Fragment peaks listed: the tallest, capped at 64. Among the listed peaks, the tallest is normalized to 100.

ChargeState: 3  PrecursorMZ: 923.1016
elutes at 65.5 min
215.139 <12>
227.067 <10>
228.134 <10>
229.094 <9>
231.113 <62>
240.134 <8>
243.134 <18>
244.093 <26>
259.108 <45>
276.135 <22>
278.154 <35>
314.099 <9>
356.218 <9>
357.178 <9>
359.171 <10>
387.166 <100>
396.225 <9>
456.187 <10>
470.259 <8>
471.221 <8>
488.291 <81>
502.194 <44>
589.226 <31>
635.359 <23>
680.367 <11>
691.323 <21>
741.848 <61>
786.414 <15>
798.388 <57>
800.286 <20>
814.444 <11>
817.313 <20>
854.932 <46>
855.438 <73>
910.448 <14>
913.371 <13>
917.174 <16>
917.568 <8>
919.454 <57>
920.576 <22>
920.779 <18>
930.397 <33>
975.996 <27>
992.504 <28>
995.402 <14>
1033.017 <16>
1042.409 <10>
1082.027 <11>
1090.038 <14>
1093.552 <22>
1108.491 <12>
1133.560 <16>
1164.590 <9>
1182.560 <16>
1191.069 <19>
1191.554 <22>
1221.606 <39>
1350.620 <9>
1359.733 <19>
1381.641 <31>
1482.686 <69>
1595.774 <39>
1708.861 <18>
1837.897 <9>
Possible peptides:
#1 [-17.0265]-QFQDSNNLEIITC[+57.0215]GATHGYFPLMK (confidence 99%)
Formula: C123H183N31O38S2
Calculated monoisotopic mass: 2766.2782 Da
Error: +1.7 ppm
Explained intensity: 85%
Bonds covered: 19 of 23
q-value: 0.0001
Precursor neutral mass: 2766.283 Da
Order not fixed by the main ion series: Q1-F2, G18-Y19, P21-L22, M23-K24
Ion assignments:
215.139 <12> = internal-IT
227.067 <10> = n/a
228.134 <10> = internal-NL
229.094 <9> = internal-NN
231.113 <62> = a2
240.134 <8> = n/a
243.134 <18> = internal-LE
244.093 <26> = internal-QD
259.108 <45> = b2
276.135 <22> = internal-FQ
278.154 <35> = y2
314.099 <9> = n/a
356.218 <9> = internal-LEI
357.178 <9> = internal-NLE
359.171 <10> = a3
387.166 <100> = b3
396.225 <9> = n/a
456.187 <10> = n/a
470.259 <8> = internal-NLEI
471.221 <8> = internal-NNLE
488.291 <81> = y4
502.194 <44> = b4
589.226 <31> = b5
635.359 <23> = y5
680.367 <11> = n/a
691.323 <21> = y12(2+)
741.848 <61> = y13(2+)
786.414 <15> = n/a
798.388 <57> = y14(2+)
800.286 <20> = b7-17
814.444 <11> = n/a
817.313 <20> = b7
854.932 <46> = y15(2+)
855.438 <73> = y7
910.448 <14> = y16-18(2+)
913.371 <13> = b8-17
917.174 <16> = n/a
917.568 <8> = n/a
919.454 <57> = y16(2+)
920.576 <22> = n/a
920.779 <18> = n/a
930.397 <33> = b8
975.996 <27> = y17(2+)
992.504 <28> = y8
995.402 <14> = n/a
1033.017 <16> = y18(2+)
1042.409 <10> = b9-17
1082.027 <11> = n/a
1090.038 <14> = y19(2+)
1093.552 <22> = y9
1108.491 <12> = n/a
1133.560 <16> = y20(2+)
1164.590 <9> = y10
1182.560 <16> = y21-17(2+)
1191.069 <19> = y21(2+)
1191.554 <22> = n/a
1221.606 <39> = y11
1350.620 <9> = n/a
1359.733 <19> = n/a
1381.641 <31> = y12
1482.686 <69> = y13
1595.774 <39> = y14
1708.861 <18> = y15
1837.897 <9> = y16

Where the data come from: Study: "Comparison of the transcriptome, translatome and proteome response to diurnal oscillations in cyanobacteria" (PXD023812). The sample was obtained from Synechocystis sp. PCC 6803 substr. GT-I. Digest: trypsin. Fragmentation was carried out by HCD, with Q Exactive HF as the instrument.